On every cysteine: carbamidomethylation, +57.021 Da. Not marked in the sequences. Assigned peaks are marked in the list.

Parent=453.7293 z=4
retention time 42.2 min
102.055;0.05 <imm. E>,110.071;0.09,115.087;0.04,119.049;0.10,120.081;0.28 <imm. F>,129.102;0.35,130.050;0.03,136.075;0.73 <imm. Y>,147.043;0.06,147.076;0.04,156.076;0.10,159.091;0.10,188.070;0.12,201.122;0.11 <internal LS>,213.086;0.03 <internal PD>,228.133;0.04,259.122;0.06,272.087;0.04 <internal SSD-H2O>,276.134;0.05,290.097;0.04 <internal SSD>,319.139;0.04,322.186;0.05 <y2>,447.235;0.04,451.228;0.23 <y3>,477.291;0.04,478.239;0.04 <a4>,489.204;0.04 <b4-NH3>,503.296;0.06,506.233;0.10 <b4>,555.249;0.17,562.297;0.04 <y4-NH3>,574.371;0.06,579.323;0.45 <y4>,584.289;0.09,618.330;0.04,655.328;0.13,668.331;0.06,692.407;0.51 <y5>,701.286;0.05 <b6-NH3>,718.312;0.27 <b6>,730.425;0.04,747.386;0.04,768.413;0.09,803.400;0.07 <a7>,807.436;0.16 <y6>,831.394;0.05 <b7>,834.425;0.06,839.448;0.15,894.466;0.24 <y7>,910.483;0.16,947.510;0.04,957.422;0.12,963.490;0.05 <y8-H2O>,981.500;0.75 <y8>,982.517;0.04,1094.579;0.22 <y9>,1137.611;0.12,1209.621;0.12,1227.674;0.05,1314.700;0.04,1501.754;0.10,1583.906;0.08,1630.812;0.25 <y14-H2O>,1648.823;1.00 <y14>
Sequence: YGREPDLSSDIKERF, 99%
Elemental formula: C79H122N22O27
Calculated monoisotopic mass: 1810.8850 Da
Intensity explained: 65%
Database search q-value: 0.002
Observed mass: 1810.888 Da

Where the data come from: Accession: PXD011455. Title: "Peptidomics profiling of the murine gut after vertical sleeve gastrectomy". This one is from Mus musculus. Sample details: extract: 80% acetonitrile supernatant, HLB solid phase extraction, reduced and alkylated peptides. The peptides were not produced by a protease digestion step. Acquisition instrument: Q Exactive.